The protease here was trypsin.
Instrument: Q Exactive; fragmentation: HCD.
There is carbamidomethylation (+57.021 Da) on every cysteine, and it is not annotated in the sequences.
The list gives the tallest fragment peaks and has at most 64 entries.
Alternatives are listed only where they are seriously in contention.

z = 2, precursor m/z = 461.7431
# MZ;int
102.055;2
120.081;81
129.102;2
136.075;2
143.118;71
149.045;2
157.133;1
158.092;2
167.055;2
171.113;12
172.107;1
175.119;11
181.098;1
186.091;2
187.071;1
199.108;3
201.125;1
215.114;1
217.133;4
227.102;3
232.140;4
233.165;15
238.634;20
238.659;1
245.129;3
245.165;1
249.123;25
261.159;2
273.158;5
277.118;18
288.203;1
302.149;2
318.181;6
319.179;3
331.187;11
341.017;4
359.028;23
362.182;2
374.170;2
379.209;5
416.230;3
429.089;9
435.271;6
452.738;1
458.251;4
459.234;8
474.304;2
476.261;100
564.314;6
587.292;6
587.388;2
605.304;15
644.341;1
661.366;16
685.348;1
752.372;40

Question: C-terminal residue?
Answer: It is arginine (R).

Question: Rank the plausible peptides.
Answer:
- GIFEPFGR (prob. 99%)

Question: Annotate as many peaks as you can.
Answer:
immonium E: 102.055
immonium F: 120.081
a2: 143.118
y1-NH3: 158.092
b2: 171.113
y1: 175.119
EP-CO internal: 199.108
y2-NH3: 215.114
PF-CO internal: 217.133
EP internal: 227.102
y2: 232.140
IF-CO internal: 233.165
y4^2+: 238.634
PF internal: 245.129
FE-CO internal: 249.123
IF internal: 261.159
FE internal: 277.118
PFG internal: 302.149
b3: 318.181
y3-NH3: 362.182
FEP internal: 374.170
y3: 379.209
prec-H2O^2+: 452.738
y4-H2O: 458.251
y4-NH3: 459.234
y4: 476.261
y5-H2O: 587.292
y5: 605.304
y6: 752.372

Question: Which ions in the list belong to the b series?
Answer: b2 and b3.